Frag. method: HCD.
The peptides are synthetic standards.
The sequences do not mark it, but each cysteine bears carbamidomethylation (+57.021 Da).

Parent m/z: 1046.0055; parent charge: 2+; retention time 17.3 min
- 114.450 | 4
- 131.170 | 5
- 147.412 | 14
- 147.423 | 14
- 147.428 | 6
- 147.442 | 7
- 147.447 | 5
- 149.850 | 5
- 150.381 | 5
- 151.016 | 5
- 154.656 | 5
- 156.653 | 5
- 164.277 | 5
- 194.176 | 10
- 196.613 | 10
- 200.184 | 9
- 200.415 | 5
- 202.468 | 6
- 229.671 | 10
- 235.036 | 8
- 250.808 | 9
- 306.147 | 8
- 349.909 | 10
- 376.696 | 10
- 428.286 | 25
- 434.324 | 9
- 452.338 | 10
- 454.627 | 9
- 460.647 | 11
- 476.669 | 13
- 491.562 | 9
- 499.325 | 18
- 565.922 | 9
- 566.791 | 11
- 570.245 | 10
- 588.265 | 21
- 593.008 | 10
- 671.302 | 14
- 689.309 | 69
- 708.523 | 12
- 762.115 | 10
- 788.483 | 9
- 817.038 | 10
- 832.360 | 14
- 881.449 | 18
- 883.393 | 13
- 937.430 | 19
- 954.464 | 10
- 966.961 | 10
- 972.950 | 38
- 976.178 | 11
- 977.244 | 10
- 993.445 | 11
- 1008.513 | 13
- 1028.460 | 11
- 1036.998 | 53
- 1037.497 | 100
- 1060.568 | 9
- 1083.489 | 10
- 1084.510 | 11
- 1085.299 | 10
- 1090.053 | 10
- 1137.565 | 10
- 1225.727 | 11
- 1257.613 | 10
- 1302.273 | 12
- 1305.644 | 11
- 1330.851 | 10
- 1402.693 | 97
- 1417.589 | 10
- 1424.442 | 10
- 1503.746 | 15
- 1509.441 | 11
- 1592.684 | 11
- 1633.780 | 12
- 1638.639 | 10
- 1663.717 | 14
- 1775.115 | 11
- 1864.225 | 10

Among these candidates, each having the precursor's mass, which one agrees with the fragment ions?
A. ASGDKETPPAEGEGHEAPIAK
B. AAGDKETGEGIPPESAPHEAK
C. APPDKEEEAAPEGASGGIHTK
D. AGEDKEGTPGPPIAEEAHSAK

Choose A, ASGDKETPPAEGEGHEAPIAK. Matched b and y ions by option: 17 for A, 2 for B, 1 for C and 2 for D.

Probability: 0.99
Ions assigned:
428.286  y4+
499.325  y5+
570.245  b6-H2O+
588.265  b6+
671.302  b7-H2O+
689.309  b7+
832.360  b17++
937.430  b19++
954.464  b10+
966.961  y19++
972.950  b20++
1008.513  y10+
1036.998  precursor-H2O++
1037.497  precursor-NH3++
1083.489  b11+
1137.565  y11+
1305.644  y13+
1402.693  y14+
1503.746  y15+
1592.684  b16+
1663.717  b17+